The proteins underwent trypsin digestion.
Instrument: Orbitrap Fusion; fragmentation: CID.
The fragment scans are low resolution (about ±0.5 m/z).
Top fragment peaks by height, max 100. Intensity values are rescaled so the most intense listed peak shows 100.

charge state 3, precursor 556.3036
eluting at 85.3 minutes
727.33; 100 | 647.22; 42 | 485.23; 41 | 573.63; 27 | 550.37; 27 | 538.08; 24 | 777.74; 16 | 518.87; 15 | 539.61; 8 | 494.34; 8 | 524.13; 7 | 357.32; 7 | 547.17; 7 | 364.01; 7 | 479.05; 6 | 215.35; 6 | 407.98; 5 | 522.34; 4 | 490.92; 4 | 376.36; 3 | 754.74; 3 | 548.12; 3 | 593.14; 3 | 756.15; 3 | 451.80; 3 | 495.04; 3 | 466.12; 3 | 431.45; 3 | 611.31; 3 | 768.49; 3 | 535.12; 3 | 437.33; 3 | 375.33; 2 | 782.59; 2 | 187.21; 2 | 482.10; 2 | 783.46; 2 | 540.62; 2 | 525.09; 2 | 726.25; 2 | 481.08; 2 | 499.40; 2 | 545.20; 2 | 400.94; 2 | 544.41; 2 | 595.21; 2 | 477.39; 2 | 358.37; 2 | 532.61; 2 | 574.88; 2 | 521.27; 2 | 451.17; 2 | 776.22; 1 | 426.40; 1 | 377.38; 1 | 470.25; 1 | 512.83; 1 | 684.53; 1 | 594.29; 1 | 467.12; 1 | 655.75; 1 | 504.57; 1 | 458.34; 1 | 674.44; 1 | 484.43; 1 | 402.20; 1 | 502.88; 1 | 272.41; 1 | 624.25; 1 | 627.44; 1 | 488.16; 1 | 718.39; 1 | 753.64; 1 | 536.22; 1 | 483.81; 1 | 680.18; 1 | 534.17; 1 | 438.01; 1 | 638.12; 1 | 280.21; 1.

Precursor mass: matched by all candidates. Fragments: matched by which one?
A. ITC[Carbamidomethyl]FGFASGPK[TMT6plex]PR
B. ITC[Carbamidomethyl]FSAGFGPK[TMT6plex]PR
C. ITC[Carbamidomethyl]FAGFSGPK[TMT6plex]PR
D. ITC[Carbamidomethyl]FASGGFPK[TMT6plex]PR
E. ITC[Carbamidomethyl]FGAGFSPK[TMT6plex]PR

ITC[Carbamidomethyl]FASGGFPK[TMT6plex]PR, option D. b and y ions with a match: 12 for A, 14 for B, 13 for C, 16 for D and 12 for E.

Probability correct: 0.99
Peak labels:
y8++ 538.08
y9++ +A 573.63
y10++ +F 647.22
y11++ +C[Carbamidomethyl] 727.33
y11+++ 485.23
y12++ +T 777.74
y12+++ 518.87
b2 +IT 215.35
b3 +C[Carbamidomethyl] 375.33
b4 +F 522.34
b3-H2O 357.32
a2 187.21
precursor-H2O+++ 550.37
b3-H2O isotope 358.37